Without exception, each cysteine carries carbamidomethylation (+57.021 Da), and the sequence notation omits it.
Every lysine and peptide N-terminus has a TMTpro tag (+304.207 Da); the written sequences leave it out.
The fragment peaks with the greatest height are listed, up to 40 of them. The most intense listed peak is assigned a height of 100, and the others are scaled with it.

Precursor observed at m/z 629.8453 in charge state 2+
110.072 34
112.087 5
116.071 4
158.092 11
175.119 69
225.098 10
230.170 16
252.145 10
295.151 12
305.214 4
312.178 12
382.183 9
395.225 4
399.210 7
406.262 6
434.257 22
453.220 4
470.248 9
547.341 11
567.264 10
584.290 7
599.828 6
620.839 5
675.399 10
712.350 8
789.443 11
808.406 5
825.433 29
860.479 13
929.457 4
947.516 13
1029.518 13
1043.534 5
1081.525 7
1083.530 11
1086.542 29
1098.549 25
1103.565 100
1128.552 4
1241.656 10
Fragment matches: 175.119 (y1 +R); 312.178 (y2 +H); 399.210 (y3 +S); 470.248 (y4 +A); 584.290 (y5 +N); 712.350 (y6 +Q); 825.433 (y7 +I); 434.257 (b1 +E); 547.341 (b2 +I); 675.399 (b3 +Q); 789.443 (b4 +N); 860.479 (b5 +A); 947.516 (b6 +S); 158.092 (y1-NH3); 295.151 (y2-NH3); 382.183 (y3-NH3); 453.220 (y4-NH3); 567.264 (y5-NH3); 808.406 (y7-NH3); 406.262 (a1); 620.839 (prec-H2O 2+); 225.098 (int(SH)); 110.072 (immonium H); 112.087 (immonium R-NH3); 305.214 (tag ion)
Match: EIQNASHR (99%)
PTMs: only the fixed ones | Elemental formula: C46[13C]7H88N16[15N]2O17 | Calculated mass: 1257.6750 Da | Error: +0.8 ppm | Intensity explained: 57% | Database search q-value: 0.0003 | Source protein: Endoplasmic reticulum transmembrane helix translocase (ATP13A1, Q9HD20) | Organism: Homo sapiens | Precursor neutral mass: 1257.676 Da

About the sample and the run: The sample was sourced from Homo sapiens. Digestion was done with trypsin.